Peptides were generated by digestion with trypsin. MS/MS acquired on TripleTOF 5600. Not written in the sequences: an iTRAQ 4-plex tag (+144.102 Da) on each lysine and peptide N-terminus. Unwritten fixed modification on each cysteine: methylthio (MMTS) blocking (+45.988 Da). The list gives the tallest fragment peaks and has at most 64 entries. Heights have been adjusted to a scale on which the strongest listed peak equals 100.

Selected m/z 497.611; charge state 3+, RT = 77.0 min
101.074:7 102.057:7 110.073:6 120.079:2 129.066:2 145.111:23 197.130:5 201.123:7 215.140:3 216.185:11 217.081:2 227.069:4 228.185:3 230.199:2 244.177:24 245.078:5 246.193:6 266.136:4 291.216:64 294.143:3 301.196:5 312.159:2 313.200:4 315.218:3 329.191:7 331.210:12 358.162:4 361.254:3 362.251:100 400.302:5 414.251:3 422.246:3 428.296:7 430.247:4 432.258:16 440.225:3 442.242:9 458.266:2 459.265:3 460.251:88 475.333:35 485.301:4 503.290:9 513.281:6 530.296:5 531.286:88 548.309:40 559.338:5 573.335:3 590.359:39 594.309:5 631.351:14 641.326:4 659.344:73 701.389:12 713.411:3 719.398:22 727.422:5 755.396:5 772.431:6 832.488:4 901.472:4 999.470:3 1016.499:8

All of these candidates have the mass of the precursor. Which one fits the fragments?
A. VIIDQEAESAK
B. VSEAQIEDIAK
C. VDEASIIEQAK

B fits best. b and y ions with a match: 3 for A, 14 for B and 3 for C.

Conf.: near certain, 99%
Fragment annotation:
a1 216.19
int SE 217.08
b1 244.18
int ED 245.08
y1 291.22
b2-18 313.20
b2 331.21
int IED 358.16
y2 362.25
a3 432.26
b3-18 442.24
b3 460.25
y3 475.33
a4 503.29
b4-18 513.28
b4 531.29
y4-17 573.34
y4 590.36
a5 631.35
b5-18 641.33
b5 659.34
y5-18 701.39
y5 719.40
b6-17 755.40
b6 772.43
y6 832.49
b7 901.47
b8-17 999.47
b8 1016.50